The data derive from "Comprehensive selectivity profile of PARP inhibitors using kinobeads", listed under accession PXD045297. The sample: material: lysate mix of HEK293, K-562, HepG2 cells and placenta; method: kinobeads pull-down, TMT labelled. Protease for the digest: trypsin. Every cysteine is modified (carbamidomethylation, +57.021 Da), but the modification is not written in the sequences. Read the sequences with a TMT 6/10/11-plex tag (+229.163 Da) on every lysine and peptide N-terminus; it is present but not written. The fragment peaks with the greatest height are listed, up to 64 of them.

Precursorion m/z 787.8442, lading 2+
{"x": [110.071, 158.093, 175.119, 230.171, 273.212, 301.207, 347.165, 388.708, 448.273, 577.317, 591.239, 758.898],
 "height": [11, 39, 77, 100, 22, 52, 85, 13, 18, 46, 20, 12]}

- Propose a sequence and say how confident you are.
  AFEYEDEDGDR
Est. probability: 0.99

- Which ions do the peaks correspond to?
  175.119 y1 | 347.165 y3 | 591.239 y5 | 301.207 b1 | 448.273 b2 | 577.317 b3 | 158.093 y1-NH3 | 273.212 a1 | 230.171 cleaved tag